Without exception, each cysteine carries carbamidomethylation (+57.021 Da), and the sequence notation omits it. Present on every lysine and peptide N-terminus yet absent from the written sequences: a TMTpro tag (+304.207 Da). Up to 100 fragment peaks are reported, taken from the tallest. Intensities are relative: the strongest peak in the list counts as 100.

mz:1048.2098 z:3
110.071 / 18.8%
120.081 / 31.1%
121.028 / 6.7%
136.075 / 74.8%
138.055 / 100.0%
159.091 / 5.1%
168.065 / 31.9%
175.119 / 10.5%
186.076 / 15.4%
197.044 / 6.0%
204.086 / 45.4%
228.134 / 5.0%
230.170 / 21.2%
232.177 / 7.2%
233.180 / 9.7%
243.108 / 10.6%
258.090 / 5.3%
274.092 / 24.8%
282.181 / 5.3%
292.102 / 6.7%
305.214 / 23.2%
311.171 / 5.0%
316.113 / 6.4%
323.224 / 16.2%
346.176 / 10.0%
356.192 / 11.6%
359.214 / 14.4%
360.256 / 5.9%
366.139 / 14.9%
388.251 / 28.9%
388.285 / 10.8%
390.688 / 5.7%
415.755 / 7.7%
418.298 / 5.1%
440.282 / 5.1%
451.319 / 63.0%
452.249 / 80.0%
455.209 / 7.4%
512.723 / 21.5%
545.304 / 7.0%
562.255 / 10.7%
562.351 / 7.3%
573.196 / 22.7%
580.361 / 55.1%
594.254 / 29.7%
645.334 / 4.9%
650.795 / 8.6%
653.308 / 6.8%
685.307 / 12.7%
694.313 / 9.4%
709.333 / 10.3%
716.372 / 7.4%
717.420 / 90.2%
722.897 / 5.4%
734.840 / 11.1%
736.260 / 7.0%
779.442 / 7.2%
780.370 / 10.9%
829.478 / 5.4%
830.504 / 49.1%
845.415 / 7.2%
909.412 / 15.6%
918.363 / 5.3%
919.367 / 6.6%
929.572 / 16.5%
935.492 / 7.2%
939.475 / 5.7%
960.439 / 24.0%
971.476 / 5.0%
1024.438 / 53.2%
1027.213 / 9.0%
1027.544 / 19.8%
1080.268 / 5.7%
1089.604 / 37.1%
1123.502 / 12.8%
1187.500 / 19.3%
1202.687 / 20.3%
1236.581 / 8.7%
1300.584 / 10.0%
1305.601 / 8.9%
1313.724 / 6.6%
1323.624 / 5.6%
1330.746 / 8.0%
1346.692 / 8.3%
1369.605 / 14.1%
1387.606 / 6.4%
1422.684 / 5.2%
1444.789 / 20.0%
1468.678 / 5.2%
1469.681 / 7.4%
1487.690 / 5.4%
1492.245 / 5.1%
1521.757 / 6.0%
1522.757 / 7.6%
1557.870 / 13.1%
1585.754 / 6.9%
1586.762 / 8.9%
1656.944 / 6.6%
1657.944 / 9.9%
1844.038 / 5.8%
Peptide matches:
#1 M(ox)PCAEDYLSVVLNQLCVLHEK	very strong
Formula: C125[13C]14H226N30[15N]4O41S3
Explained intensity: 60%
Bond coverage: 19 of 20
Protein match: Albumin (ALB, P02768)
Residues: 470-490
Order not fixed by the main ion series: P2-C3
Fragment matches: 451.319 [y1] | 580.361 [y2] | 717.420 [y3] | 359.214 [y3 2+] | 830.504 [y4] | 415.755 [y4 2+] | 929.572 [y5] | 1089.604 [y6] | 545.304 [y6 2+] | 1202.687 [y7] | 1330.746 [y8] | 1444.789 [y9] | 722.897 [y9 2+] | 1557.870 [y10] | 779.442 [y10 2+] | 1656.944 [y11] | 452.249 [b1] | 709.333 [b3] | 780.370 [b4] | 909.412 [b5] | 1024.438 [b6] | 1187.500 [b7] | 1300.584 [b8] | 1387.606 [b9] | 1585.754 [b11] | 562.351 [y2-H2O] | 1313.724 [y8-NH3] | 645.334 [b3-CH4SO] | 716.372 [b4-CH4SO] | 845.415 [b5-CH4SO] | 960.439 [b6-CH4SO] | 1123.502 [b7-CH4SO] | 1236.581 [b8-CH4SO] | 1323.624 [b9-CH4SO] | 1369.605 [b9-H2O] | 1422.684 [b10-CH4SO] | 1468.678 [b10-H2O] | 1521.757 [b11-CH4SO] | 228.134 [internal LN] | 243.108 [internal NQ] | 258.090 [internal PC] | 316.113 [internal AED] | 356.192 [internal LNQ] | 573.196 [internal PCAED] | 736.260 [internal PCAEDY] | 110.071 [imm H] | 136.075 [imm Y] | 305.214 [intact tag] | 1469.681 [b10-H2O isotope] | 1522.757 [b11-CH4SO isotope] | 1586.762 [b11 isotope] | 1657.944 [y11 isotope]

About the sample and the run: The sample material stems from Homo sapiens. Protein cleavage by trypsin. Mass spectrometer: Orbitrap Exploris 480. Fragmentation method: HCD.